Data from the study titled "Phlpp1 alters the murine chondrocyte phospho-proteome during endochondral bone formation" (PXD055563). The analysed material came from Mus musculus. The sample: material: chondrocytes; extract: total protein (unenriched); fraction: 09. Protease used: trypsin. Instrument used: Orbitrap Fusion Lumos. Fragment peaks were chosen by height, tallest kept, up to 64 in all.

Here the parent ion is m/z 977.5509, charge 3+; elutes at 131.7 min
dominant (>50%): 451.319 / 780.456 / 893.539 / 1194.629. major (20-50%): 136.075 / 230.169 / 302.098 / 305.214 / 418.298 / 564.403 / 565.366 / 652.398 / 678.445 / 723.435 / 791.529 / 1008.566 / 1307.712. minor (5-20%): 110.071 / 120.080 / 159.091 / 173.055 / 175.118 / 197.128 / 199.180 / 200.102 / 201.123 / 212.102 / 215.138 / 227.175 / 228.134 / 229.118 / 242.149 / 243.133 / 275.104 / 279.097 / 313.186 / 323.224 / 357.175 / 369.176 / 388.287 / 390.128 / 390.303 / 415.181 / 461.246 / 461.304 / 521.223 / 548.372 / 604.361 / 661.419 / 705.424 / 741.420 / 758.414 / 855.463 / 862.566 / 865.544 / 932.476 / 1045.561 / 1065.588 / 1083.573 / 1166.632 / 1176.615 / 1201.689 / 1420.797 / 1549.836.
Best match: (+304.21)-LFSAGLN(+0.98)GEILEYDLQALNIK(+304.21)
How sure: secure
Competing matches: none
Calculated monoisotopic mass: 2929.6298 Da
Precursor error: +0.4 ppm
Bonds covered: 17 of 20
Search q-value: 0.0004
Source protein: U3 small nucleolar RNA-associated protein 4 homolog (Utp4, Q8R2N2)
Location: 74-94
Measured neutral mass: 2929.631 Da
Annotation: y1 +K(+304.21) at 451.319; y2 +I at 564.403; y3 +N at 678.445; y4 +L at 791.529; y5 +A at 862.566; b1 +(+304.21)-L at 418.298; b2 +F at 565.366; b3 +S at 652.398; b4 +A at 723.435; b5 +G at 780.456; b6 +L at 893.539; b7 +N(+0.98) at 1008.566; b8 +G at 1065.588; b9 +E at 1194.629; b10 +I at 1307.712; b11 +L at 1420.797; b12 +E at 1549.836; y3-NH3 at 661.419; b4-H2O at 705.424; b9-H2O at 1176.615; a1 at 390.303; a6 at 865.544; a9 at 1166.632; internal N(+0.98)G at 173.055; internal IL-CO at 199.180; internal QA at 200.102; internal LN(+0.98)-CO at 201.123; internal EI-CO at 215.138; internal IL at 227.175; internal LN at 228.134; internal LN(+0.98) at 229.118; internal LQ at 242.149; internal EI at 243.133; internal YD at 279.097; internal N(+0.98)GE at 302.098; internal LQA at 313.186; internal DLQ at 357.175; internal LN(+0.98)GE at 415.181; internal LEYD at 521.223; Imm-F at 120.080; Imm-Y at 136.075; whole tag at 305.214